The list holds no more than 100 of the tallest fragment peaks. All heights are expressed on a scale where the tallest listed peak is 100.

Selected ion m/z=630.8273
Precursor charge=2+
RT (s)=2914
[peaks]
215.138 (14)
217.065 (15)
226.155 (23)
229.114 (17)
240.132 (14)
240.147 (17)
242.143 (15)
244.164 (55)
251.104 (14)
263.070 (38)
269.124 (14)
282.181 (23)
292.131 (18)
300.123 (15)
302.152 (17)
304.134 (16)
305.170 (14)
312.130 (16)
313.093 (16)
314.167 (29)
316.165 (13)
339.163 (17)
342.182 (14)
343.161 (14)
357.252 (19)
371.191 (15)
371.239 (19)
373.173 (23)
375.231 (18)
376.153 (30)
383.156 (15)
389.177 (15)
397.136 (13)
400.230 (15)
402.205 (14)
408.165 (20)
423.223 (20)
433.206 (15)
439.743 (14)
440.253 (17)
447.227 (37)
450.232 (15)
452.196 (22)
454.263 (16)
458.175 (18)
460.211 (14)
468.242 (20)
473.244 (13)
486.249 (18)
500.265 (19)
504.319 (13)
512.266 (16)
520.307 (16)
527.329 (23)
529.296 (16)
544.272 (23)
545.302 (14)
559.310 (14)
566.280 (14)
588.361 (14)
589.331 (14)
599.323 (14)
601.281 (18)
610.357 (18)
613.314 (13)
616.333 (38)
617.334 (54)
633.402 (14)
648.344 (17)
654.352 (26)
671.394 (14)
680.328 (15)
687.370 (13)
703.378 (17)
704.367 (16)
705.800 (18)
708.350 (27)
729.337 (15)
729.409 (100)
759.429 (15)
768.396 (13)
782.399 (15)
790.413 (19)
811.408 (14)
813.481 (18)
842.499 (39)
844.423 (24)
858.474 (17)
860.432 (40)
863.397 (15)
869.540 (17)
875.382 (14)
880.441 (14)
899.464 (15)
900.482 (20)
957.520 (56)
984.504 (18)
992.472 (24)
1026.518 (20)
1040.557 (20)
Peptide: GVM(+15.99)DLLSGDLPK [0.99]
PTMs: oxidation on M3; Chemical formula: C54H93N13O19S; Precursor mass error: -2.5 ppm; Explained intensity: 24%; Neutral mass: 1259.640 Da
Marked peaks: [(226.155, "y2-H2O"), (240.132, "b3-CH4SO"), (244.164, "y2"), (304.134, "b3"), (357.252, "y3"), (454.263, "y4-H2O"), (468.242, "b5-CH4SO"), (512.266, "y5-NH3"), (529.296, "y5"), (544.272, "y10-NH3²⁺"), (616.333, "y6"), (729.409, "y7"), (842.499, "y8"), (957.520, "y9"), (1040.557, "y10-CH4SO")]

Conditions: The sample originates from Arabidopsis thaliana. Sample details: extract: IgG bead affinity purification, in-gel tryptic digest. The protein sample was treated with trypsin for digestion. The peptides were measured on maXis.